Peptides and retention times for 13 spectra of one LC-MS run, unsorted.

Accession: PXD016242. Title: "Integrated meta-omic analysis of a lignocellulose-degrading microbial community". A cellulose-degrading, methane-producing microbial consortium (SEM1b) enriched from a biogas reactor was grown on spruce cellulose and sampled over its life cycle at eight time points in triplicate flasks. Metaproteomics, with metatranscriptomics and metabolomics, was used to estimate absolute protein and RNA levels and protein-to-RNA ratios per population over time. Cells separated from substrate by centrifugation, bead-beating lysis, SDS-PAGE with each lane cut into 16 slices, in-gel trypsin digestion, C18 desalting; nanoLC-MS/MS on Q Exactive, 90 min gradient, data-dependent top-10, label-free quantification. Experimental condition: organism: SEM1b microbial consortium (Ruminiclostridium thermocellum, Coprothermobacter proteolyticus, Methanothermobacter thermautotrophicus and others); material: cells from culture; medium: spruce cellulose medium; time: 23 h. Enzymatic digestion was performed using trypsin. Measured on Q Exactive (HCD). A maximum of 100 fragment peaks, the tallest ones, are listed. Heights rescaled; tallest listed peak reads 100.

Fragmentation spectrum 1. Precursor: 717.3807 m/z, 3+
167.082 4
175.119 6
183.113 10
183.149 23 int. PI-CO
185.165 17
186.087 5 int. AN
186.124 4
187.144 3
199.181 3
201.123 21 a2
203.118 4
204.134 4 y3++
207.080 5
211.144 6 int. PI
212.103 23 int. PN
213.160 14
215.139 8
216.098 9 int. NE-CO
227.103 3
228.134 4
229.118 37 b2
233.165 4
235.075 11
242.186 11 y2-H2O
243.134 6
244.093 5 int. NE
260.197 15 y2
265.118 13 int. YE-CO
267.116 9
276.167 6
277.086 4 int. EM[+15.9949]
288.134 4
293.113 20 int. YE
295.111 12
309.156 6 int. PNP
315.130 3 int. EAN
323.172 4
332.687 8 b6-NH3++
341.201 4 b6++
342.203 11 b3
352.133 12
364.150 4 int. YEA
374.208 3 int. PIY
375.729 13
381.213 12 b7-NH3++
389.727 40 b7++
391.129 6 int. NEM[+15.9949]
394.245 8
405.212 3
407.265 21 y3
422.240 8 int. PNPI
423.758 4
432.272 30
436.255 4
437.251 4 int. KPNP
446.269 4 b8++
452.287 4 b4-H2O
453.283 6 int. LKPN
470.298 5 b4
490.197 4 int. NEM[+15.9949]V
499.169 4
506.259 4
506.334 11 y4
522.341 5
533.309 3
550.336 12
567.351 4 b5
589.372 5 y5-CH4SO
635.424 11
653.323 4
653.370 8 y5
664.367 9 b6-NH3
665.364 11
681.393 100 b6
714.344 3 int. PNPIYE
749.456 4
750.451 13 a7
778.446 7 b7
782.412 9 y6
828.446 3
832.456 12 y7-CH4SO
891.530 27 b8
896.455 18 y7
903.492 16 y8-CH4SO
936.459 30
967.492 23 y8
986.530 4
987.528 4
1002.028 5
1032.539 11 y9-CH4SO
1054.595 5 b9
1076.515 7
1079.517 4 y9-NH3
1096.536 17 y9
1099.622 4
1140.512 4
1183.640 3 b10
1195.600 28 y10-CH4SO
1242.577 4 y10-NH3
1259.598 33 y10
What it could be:
1. IDLKPNPIYEANEM[+15.9949]VFLK (almost certain)
tR = 43.5 min

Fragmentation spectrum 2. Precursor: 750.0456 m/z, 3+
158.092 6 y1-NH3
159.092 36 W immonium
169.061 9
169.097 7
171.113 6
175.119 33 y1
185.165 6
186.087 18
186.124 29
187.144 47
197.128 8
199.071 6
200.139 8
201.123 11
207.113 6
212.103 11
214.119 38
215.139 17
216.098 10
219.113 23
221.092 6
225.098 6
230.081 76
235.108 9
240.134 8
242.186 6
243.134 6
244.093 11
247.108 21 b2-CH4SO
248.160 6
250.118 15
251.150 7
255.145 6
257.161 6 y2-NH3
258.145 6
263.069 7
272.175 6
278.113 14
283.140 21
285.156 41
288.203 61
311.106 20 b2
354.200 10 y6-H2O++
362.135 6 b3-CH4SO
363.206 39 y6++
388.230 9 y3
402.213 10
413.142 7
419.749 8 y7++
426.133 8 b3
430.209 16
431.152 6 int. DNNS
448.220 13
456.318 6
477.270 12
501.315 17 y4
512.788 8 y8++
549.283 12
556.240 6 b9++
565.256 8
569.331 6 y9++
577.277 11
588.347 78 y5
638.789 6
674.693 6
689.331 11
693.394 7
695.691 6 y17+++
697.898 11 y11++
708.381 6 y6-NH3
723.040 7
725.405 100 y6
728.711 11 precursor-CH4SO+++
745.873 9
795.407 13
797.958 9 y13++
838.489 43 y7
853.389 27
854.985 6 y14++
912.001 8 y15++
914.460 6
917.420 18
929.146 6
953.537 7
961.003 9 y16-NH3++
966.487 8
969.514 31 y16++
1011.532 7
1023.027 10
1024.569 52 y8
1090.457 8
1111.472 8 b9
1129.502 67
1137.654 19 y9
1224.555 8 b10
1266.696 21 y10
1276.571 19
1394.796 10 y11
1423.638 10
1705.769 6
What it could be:
1. YM[+15.9949]DNNSLKEIWLHSLNVR (almost certain)
tR = 40.7 min

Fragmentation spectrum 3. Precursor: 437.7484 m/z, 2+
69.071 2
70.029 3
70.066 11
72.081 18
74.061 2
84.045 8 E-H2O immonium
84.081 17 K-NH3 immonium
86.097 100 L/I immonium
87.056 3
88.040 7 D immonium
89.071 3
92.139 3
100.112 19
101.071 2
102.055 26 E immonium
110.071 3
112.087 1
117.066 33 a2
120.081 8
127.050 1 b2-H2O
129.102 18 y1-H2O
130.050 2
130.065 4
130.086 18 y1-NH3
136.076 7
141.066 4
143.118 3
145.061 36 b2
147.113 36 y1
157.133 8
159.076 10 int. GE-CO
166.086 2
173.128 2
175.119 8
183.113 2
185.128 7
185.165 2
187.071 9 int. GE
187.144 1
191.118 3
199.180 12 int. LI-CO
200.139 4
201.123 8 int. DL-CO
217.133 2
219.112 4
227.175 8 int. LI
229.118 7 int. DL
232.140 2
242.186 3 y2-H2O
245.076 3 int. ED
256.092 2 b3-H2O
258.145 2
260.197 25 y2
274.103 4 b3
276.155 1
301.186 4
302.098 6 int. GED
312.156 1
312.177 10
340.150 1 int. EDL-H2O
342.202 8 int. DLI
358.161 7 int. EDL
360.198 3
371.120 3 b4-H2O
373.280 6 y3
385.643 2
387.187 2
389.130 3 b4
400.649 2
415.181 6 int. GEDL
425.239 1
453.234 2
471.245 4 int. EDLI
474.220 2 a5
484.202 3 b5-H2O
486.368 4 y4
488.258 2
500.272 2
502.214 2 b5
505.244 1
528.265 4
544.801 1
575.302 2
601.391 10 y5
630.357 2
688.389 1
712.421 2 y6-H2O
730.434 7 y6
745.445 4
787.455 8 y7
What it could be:
1. SGEDLIIK (almost certain)
tR = 24.2 min

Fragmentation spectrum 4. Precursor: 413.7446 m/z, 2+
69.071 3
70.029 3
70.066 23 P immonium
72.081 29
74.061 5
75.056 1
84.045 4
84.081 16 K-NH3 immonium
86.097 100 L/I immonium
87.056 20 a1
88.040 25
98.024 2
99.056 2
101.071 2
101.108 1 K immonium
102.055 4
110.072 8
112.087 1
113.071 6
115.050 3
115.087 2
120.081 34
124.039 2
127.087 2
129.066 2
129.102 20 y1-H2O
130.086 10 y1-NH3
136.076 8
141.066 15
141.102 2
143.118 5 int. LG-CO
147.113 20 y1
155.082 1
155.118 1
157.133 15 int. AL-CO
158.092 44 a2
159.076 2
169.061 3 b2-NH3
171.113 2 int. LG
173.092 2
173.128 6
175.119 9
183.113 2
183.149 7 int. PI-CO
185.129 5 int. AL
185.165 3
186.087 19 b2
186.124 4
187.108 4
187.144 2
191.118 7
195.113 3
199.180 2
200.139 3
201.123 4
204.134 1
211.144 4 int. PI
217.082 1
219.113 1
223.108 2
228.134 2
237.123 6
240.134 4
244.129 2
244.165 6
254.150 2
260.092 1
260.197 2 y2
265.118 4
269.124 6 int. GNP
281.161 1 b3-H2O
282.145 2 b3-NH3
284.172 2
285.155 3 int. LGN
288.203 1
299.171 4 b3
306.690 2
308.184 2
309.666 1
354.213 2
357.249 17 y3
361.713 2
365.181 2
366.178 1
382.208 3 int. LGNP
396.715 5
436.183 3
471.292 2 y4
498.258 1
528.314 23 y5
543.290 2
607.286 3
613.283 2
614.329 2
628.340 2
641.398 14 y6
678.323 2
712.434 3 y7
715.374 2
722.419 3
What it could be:
1. NALGNPIK (almost certain)
tR = 18.3 min

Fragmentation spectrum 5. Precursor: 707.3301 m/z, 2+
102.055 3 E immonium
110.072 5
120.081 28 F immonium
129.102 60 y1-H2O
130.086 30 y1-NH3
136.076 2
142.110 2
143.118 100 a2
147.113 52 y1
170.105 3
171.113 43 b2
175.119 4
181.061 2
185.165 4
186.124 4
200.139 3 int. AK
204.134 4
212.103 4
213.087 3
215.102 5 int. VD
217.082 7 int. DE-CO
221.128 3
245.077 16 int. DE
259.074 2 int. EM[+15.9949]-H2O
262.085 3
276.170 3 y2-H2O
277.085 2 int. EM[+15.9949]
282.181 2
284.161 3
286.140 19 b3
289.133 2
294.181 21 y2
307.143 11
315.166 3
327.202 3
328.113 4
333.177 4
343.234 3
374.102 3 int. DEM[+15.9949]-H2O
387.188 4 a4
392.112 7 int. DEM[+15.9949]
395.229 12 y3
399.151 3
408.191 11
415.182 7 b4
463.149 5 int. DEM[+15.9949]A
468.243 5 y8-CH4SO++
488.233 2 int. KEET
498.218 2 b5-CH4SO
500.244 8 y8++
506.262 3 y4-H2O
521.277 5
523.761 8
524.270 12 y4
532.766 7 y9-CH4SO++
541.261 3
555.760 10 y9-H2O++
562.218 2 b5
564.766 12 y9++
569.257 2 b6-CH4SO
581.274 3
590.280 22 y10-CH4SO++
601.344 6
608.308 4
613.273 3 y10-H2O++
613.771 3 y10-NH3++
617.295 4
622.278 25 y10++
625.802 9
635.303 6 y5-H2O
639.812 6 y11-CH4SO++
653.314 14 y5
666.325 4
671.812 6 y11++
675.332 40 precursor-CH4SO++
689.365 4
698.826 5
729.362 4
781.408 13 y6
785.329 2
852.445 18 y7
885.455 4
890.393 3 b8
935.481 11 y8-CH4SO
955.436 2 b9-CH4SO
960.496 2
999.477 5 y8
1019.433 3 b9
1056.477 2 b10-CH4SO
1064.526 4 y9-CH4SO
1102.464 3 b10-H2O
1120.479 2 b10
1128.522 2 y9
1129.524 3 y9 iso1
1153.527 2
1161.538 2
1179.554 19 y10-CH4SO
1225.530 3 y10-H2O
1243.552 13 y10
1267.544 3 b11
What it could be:
1. AVDEM[+15.9949]AKEETFK (almost certain)
tR = 14.4 min

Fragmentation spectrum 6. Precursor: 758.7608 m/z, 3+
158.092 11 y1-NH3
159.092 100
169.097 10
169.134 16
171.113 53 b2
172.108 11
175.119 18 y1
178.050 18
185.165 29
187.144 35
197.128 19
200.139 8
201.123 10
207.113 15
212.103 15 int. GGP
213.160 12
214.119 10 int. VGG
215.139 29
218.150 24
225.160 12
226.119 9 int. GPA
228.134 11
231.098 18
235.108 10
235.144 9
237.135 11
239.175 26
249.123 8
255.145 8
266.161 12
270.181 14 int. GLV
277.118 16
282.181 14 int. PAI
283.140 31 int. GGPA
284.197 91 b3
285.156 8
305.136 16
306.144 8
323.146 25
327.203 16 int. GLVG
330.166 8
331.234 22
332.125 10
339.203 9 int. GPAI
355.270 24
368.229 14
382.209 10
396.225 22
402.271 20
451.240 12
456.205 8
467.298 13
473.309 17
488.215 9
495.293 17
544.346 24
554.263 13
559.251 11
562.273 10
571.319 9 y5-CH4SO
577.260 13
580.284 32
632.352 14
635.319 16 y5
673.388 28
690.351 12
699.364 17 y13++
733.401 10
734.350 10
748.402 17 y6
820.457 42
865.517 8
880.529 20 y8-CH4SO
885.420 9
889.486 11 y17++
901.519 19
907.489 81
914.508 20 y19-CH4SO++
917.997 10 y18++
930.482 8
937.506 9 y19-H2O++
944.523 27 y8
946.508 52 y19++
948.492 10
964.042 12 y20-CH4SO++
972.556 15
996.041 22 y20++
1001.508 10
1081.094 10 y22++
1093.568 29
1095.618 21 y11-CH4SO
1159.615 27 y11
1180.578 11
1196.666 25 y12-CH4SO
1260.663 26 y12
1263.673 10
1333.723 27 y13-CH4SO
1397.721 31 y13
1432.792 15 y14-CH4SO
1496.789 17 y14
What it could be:
1. IGLVGGPAIVHTGSAPVIAEM[+15.9949]IR (almost certain)
tR = 42.3 min

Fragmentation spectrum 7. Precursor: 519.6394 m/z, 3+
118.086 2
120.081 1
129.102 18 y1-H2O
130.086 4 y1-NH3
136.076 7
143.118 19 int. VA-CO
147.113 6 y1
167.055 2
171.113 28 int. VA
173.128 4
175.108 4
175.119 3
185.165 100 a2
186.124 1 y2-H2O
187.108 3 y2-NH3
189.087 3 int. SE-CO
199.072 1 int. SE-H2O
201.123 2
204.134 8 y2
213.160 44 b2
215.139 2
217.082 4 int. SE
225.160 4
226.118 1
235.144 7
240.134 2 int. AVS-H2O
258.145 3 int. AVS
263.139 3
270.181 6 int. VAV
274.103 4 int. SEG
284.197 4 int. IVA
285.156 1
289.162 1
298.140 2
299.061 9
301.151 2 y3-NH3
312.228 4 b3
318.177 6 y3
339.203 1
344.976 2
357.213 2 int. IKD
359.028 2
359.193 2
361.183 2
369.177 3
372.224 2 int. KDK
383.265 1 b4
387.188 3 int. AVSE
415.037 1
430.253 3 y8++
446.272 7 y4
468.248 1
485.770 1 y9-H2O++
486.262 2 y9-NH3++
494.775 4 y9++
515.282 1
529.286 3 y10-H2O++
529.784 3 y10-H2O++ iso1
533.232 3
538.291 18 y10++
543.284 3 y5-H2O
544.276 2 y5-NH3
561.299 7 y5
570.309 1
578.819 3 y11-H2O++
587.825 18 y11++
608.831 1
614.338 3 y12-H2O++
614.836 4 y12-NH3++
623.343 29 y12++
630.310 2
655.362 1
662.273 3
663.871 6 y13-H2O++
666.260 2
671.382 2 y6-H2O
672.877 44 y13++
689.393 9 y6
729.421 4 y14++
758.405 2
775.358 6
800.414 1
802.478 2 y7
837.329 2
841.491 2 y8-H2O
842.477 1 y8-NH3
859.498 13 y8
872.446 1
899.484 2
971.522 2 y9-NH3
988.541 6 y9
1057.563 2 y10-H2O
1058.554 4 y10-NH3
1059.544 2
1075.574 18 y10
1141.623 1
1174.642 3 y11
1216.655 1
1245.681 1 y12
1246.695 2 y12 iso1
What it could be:
1. VIVAVSEGIKDKNGK (almost certain)
tR = 17.0 min

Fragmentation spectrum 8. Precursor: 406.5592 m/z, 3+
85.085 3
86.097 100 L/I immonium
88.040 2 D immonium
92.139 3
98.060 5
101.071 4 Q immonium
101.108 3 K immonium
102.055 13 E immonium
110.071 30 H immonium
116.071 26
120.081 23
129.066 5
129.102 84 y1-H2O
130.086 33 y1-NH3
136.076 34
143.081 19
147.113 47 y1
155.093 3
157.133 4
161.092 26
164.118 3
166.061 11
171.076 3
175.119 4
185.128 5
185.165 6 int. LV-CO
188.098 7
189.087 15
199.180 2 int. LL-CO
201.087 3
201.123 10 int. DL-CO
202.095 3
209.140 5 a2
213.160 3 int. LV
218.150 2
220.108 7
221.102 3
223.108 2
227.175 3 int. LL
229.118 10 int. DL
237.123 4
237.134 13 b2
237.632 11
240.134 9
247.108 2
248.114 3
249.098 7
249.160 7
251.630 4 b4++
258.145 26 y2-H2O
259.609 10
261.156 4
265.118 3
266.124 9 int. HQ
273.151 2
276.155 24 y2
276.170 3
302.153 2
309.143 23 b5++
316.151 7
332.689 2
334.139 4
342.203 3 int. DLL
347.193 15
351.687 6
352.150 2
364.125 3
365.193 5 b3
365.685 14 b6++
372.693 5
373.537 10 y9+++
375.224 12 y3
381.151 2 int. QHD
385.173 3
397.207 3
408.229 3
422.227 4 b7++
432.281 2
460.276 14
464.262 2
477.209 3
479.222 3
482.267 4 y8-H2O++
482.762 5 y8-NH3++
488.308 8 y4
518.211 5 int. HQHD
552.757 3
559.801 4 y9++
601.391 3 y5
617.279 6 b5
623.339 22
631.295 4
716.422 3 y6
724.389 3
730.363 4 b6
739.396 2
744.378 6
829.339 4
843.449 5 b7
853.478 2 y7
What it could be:
1. VHQHDLLVEK (almost certain)
tR = 14.9 min

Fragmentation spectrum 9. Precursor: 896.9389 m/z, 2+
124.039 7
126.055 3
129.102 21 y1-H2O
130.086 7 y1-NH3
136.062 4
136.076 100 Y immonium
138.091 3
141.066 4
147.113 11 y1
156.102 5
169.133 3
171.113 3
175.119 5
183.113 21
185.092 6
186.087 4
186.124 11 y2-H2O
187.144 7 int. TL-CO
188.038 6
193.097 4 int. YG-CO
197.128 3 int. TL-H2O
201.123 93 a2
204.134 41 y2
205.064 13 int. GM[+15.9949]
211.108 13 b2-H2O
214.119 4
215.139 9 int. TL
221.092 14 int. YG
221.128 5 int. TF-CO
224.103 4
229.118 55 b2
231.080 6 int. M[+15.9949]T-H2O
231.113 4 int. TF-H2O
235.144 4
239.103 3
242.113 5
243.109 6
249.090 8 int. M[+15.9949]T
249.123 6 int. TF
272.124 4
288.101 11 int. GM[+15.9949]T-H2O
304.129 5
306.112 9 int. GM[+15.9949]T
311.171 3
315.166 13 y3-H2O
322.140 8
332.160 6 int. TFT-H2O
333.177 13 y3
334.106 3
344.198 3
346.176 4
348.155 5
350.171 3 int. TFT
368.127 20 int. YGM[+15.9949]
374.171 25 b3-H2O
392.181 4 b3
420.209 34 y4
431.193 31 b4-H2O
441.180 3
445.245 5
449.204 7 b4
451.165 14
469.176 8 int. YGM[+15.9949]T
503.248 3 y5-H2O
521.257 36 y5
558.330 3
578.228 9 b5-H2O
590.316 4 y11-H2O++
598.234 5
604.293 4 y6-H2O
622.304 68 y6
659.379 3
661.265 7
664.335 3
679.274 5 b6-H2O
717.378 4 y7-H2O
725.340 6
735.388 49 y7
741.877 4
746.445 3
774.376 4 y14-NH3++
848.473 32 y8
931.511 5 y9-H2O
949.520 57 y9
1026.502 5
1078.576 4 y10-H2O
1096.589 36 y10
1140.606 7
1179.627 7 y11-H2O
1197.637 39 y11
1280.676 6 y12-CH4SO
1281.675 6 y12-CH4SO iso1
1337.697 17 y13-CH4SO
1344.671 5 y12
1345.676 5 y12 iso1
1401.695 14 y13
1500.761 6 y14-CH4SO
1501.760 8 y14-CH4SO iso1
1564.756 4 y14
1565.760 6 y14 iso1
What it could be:
1. EVYGM[+15.9949]TFTLLTTSEGK (almost certain)
tR = 44.0 min

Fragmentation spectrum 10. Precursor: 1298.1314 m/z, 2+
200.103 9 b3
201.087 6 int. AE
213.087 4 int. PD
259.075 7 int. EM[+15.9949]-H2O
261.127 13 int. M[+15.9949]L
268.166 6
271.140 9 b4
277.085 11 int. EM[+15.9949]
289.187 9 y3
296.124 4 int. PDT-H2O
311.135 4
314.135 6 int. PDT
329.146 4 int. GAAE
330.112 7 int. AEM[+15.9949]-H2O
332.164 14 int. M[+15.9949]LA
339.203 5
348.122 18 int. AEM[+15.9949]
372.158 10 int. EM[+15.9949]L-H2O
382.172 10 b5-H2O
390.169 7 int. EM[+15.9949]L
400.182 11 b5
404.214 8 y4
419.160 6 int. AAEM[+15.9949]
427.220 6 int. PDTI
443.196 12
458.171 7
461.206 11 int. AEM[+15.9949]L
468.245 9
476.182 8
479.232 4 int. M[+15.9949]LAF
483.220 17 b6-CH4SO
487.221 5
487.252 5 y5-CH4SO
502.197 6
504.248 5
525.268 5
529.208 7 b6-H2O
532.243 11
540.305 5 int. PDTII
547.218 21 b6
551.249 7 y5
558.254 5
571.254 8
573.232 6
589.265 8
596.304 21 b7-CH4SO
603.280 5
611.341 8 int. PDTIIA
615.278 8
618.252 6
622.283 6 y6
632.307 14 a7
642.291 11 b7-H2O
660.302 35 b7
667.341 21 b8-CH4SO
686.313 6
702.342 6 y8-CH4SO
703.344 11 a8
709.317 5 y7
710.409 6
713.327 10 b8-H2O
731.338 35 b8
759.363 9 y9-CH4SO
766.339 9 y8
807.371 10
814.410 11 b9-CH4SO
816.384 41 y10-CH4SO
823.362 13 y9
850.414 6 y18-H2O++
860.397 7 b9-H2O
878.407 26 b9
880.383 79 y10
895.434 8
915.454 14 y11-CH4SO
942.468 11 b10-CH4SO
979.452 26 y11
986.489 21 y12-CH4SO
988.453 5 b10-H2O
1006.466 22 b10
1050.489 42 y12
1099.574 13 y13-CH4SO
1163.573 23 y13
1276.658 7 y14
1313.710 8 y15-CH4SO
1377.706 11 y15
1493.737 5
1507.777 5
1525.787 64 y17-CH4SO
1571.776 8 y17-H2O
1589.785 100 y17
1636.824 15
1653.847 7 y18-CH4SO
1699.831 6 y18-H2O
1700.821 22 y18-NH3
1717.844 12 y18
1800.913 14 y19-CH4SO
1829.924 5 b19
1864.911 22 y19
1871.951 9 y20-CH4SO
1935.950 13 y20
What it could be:
1. AGAAEM[+15.9949]LAFQPDTIIAVGGGSAM[+15.9949]DAAK (almost certain)
tR = 49.4 min

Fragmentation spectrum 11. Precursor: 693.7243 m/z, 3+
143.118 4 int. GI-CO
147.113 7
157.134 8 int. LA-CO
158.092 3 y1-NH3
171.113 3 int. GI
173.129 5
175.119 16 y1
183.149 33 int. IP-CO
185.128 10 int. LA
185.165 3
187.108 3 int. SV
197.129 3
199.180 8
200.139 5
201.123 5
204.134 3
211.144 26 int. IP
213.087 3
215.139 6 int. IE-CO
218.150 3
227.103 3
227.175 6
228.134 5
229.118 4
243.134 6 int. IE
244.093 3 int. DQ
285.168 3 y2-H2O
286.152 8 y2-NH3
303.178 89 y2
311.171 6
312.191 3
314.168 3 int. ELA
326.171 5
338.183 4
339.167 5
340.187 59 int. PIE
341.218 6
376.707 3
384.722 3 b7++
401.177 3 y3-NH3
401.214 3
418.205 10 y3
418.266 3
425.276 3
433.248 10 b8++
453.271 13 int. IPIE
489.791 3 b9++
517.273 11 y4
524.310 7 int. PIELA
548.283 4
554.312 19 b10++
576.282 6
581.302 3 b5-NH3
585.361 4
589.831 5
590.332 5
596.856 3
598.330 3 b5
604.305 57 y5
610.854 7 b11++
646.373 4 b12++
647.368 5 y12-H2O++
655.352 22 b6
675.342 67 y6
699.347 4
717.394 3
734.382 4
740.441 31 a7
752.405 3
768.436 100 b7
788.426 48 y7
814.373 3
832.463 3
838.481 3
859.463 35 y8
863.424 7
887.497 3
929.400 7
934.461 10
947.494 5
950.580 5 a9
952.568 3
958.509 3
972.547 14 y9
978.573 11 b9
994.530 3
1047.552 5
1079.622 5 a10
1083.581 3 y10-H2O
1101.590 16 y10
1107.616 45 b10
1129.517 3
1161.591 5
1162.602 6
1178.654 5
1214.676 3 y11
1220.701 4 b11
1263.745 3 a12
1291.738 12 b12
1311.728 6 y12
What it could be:
1. IRDNVGIPIELALASVDQR (almost certain)
tR = 51.9 min

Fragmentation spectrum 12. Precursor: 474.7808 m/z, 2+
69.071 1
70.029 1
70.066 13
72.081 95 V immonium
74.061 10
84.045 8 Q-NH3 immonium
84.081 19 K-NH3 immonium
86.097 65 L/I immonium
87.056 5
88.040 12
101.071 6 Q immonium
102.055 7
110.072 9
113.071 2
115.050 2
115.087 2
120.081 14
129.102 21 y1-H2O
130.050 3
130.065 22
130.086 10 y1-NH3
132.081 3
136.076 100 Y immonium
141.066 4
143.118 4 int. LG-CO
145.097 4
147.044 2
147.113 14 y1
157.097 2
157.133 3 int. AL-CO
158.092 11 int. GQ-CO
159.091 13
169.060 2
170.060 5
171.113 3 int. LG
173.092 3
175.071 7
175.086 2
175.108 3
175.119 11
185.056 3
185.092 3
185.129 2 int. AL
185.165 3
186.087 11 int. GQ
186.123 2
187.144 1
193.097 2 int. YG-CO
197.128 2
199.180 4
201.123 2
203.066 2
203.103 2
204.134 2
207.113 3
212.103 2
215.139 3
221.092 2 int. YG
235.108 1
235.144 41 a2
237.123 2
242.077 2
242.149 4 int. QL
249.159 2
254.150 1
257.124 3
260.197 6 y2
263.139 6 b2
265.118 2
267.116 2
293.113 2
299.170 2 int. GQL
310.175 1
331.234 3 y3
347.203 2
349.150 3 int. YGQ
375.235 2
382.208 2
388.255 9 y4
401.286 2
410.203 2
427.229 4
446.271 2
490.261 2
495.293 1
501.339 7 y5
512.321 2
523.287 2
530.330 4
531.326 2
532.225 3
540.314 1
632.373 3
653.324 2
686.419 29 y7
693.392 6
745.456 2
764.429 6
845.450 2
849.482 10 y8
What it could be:
1. VYGQLGALK (almost certain)
tR = 24.2 min

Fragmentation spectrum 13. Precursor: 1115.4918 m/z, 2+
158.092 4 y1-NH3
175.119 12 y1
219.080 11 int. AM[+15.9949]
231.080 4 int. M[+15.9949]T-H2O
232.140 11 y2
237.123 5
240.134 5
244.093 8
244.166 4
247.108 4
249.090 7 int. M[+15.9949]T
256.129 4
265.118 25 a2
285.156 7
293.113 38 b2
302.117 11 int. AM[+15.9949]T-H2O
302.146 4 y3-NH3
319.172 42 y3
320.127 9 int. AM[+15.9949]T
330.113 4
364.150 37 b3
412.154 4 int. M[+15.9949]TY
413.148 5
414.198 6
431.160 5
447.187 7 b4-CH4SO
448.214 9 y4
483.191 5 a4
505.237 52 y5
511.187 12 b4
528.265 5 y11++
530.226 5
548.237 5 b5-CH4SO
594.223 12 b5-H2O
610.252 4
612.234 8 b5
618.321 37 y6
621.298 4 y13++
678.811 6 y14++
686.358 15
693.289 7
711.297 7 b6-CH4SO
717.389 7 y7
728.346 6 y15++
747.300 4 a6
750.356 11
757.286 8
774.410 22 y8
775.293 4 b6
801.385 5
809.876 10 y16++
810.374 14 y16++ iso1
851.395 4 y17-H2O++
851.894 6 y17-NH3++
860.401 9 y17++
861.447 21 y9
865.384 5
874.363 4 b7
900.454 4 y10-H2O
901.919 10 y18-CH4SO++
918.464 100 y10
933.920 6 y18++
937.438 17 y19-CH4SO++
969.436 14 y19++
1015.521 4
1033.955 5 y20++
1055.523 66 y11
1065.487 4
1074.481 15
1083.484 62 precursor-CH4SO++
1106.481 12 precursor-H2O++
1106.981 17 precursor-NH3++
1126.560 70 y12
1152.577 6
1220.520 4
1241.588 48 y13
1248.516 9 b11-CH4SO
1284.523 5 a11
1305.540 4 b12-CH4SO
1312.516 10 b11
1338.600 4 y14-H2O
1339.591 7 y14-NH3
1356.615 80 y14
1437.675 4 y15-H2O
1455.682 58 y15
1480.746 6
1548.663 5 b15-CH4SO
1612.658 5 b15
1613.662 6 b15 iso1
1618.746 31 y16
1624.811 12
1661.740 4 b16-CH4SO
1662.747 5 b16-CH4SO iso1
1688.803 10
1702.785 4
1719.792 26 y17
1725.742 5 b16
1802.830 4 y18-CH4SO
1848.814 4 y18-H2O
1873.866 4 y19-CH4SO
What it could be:
1. YEAM[+15.9949]TYVDDAHGSGVLGESGR (almost certain)
tR = 25.6 min